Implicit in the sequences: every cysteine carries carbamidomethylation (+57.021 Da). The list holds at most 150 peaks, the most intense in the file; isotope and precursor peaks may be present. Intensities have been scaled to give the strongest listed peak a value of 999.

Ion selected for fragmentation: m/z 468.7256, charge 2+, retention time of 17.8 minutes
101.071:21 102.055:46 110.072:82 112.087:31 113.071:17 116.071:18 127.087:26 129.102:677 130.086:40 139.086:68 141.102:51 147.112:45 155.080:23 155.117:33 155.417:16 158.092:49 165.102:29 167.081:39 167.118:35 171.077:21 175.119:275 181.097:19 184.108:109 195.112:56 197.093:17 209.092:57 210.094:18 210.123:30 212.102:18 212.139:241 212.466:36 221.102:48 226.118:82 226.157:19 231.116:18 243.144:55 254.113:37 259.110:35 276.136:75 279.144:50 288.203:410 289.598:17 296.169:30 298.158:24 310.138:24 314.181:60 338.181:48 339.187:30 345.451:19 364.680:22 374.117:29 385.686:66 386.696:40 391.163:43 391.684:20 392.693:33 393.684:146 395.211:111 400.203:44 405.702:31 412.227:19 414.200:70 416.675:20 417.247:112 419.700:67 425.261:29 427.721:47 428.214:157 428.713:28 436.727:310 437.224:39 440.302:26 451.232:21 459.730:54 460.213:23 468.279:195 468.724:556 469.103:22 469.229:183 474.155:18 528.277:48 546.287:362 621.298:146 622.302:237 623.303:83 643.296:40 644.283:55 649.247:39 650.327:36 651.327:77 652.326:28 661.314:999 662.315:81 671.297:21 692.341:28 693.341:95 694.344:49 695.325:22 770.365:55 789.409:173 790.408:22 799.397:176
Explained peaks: 102.055: Imm-E, 112.087: Imm-R-17, 158.092: y1-17, 175.119: y1, 212.139: b2-64, 259.110: b2-17, 276.136: b2, 288.203: y2, 374.117: internal DEE, 386.696: y6-17^2, 391.163: b3, 395.211: y6^2, 417.247: y3, 436.727: precursor-64^2, 460.213: precursor-17^2, 468.724: precursor^2, 469.229: precursor^2 iso1, 528.277: y4-18, 546.287: y4, 643.296: y5-18, 644.283: y5-17, 649.247: b5, 661.314: y5, 662.315: y5 iso1, 789.409: y6, 790.408: y6 iso1
Putative peptide: M[Oxidation]KDEELR (secure, 99%)
Theoretical neutral mass: 935.4382 Da
Precursor mass error: -1.7 ppm
Intensity explained: 50%
Cleavages seen: 6 of 6
Protein's organism: Mus musculus
Precursor neutral mass: 935.437 Da
Residues whose order the peaks leave open: none

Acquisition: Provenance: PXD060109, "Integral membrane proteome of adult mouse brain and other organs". Source species: Mus musculus. Experimental condition: genotype: wild type; material: forebrain; extract: integral membrane fraction (carbonate-extracted); time: adult. Digestion was done with trypsin.